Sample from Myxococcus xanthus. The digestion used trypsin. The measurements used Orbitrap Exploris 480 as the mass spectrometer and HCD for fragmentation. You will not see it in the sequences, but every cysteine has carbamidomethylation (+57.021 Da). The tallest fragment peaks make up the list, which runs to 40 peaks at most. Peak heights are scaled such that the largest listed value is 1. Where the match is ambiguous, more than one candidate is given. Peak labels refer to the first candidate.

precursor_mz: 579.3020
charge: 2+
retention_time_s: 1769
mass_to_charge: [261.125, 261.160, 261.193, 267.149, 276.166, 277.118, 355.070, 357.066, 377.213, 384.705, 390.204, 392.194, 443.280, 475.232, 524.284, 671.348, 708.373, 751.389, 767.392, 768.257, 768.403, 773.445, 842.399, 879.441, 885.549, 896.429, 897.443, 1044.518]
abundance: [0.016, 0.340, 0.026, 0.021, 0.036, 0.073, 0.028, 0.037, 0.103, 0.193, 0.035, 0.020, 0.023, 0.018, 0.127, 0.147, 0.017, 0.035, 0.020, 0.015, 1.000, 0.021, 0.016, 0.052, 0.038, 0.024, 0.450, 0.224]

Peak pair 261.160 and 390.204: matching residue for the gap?
The residue matching the gap of 129.044 is glutamate (E), residue mass 129.043.

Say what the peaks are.
b2 (261.160); y2 (276.166); internal FE (277.118); y3 (377.213); y6(2+) (384.705); b3 (390.204); internal PFF (392.194); y4 (524.284); y5 (671.348); y6-17 (751.389); y6 (768.403); y7-18 (879.441); y7 (897.443); y8 (1044.518)

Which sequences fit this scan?
IFEPFFTTR, probability 95%

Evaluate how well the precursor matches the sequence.
The calculated m/z comes out at 579.3031, for an error of -1.9 ppm.

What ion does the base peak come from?
That peak, m/z 768.403, is y6: the last 6 residues (PFFTTR), charge 1+.

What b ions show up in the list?
b2 and b3.

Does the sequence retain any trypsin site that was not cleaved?
Zero.